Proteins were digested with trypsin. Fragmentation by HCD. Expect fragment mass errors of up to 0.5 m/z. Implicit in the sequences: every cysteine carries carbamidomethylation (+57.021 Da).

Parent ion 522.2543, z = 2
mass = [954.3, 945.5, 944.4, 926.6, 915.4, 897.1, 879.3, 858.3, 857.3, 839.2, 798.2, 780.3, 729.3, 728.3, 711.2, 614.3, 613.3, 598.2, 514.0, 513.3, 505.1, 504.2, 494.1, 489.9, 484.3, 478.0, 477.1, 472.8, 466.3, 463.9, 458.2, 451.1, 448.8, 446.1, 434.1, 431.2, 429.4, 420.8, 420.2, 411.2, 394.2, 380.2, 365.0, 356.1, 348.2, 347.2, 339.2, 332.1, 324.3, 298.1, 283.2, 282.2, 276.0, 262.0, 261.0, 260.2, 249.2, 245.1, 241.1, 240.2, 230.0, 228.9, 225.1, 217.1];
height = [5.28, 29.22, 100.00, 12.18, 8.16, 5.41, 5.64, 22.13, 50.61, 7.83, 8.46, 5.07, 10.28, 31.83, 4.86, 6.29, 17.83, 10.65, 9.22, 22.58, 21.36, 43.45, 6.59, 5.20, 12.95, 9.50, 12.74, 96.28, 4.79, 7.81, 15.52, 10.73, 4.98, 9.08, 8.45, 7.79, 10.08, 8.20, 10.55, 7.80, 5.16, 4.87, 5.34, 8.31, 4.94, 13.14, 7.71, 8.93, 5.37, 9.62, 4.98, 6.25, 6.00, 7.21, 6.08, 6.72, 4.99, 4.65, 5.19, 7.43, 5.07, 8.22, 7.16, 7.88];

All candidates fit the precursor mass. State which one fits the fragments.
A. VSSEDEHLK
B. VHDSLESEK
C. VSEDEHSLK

The peptide is VSEDEHSLK (C). How many b and y ions does each candidate match? 7 for A, 5 for B and 13 for C.

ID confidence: 99%
Explained peaks: 260.2 [y2]; 298.1 [b3-H2O]; 347.2 [y3]; 420.2 [y7-H2O++]; 429.4 [y7++]; 431.2 [b4]; 466.3 [y4-H2O]; 472.8 [y8++]; 484.3 [y4]; 513.3 [parent-H2O++]; 613.3 [y5]; 614.3 [y5 iso1]; 711.2 [y6-NH3]; 728.3 [y6]; 729.3 [y6 iso1]; 857.3 [y7]; 858.3 [y7 iso1]; 879.3 [b8-H2O]; 944.4 [y8]; 945.5 [y8 iso1]